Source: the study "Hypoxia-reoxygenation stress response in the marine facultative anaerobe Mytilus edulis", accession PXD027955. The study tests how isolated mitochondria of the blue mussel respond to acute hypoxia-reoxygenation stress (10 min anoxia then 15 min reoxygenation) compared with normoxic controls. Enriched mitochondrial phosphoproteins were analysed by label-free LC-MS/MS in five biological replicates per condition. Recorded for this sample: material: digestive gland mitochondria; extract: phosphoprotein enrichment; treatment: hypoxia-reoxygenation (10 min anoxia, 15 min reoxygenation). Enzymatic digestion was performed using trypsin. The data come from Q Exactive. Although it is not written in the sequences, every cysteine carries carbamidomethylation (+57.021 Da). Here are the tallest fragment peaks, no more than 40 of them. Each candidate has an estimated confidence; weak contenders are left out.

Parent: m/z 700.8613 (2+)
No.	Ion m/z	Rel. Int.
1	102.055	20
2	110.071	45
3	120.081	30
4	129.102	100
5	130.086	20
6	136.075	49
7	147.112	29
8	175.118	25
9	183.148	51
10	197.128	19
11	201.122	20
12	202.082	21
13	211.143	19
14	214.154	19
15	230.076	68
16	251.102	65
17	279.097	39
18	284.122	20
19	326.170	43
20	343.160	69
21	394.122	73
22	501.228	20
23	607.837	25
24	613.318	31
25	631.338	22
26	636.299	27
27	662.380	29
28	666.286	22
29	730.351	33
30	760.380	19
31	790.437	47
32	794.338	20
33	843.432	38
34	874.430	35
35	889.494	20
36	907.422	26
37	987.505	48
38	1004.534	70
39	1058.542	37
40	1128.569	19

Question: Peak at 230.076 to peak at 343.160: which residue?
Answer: Gap: 113.084 | Match: leucine or isoleucine (L/I) | Residue mass: 113.084

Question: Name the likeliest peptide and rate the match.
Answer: NDLALNELQENK (confidence 0.90)

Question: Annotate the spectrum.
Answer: [(147.11, "y1"), (631.34, "y5"), (760.38, "y6"), (874.43, "y7"), (987.51, "y8"), (1058.54, "y9"), (230.08, "b2"), (343.16, "b3"), (129.10, "y1-H2O"), (130.09, "y1-NH3"), (501.23, "y4-NH3"), (202.08, "a2"), (102.06, "imm. E")]

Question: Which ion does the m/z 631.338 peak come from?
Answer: The peak at m/z 631.338 comes from y5, that is, the last 5 residues (LQENK), charge 1+.

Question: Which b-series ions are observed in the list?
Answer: b2 and b3.

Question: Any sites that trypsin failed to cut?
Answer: None.